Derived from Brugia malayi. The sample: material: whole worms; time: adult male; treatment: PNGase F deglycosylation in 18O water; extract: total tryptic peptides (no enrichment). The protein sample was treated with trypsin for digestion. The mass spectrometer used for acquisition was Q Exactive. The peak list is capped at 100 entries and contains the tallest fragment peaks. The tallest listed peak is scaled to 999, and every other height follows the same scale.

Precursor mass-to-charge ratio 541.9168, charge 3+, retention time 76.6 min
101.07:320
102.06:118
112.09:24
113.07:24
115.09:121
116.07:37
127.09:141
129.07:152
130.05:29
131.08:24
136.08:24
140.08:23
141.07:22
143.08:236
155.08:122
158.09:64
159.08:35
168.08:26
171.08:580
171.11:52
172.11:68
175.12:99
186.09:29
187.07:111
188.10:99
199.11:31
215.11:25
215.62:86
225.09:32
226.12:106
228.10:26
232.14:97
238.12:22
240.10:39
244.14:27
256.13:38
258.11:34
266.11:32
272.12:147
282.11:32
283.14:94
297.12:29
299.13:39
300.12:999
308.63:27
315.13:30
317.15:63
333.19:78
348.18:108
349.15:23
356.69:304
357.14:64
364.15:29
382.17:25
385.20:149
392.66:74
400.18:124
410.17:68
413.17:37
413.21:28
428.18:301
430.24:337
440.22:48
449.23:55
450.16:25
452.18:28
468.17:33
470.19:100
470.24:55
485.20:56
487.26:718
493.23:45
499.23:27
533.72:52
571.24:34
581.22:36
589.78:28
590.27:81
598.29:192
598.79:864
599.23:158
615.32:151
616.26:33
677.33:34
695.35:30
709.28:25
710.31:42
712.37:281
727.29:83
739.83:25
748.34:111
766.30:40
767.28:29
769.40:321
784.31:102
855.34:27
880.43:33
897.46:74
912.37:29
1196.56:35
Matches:
1) GAP[Oxidation]GEP[Oxidation]GEQGPQGPTGR (moderate, 65%)
Annotation: 175.12 y1, 232.14 y2, 333.19 y3, 430.24 y4, 215.62 y4^2, 487.26 y5, 244.14 y5^2, 615.32 y6, 712.37 y7, 356.69 y7^2, 769.40 y8, 385.20 y8^2, 897.46 y9, 449.23 y9^2, 1196.56 y12, 598.79 y12^2, 748.34 y15^2, 499.23 y15^3, 129.07 b2, 299.13 b4, 428.18 b5, 727.29 b8, 855.34 b9, 912.37 b10, 158.09 y1-17, 215.11 y2-17, 413.21 y4-17, 470.24 y5-17, 598.29 y6-17, 695.35 y7-17, 348.18 y7-17^2, 880.43 y9-17, 440.22 y9-18^2, 589.78 y12-18^2, 590.27 y12-17^2, 739.83 y15-17^2, 410.17 b5-18, 709.28 b8-18, 101.07 a2, 400.18 a5, 127.09 internal-GP-28, 131.08 internal-TG-28, 141.07 internal-TG-18, 143.08 internal-P[Oxidation]G-28, 155.08 internal-GP, 159.08 internal-TG, 171.08 internal-P[Oxidation]G, 171.11 internal-PT-28, 186.09 internal-QG, 187.07 internal-GE, 199.11 internal-PT, 226.12 internal-PQ, 238.12 internal-GPT-18, 240.10 internal-EQ-18, 256.13 internal-GPT, 258.11 internal-EQ, 282.11 internal-P[Oxidation]GE-18, 283.14 internal-QGP, 297.12 internal-GEQ-18, 300.12 internal-P[Oxidation]GE, 315.13 internal-GEQ, 357.14 internal-GEP[Oxidation]G, 413.17 internal-P[Oxidation]GEP[Oxidation], 470.19 internal-P[Oxidation]GEP[Oxidation]G, 485.20 internal-P[Oxidation]GEQG, 599.23 internal-P[Oxidation]GEP[Oxidation]GE, 102.06 immonium E, 112.09 immonium R-17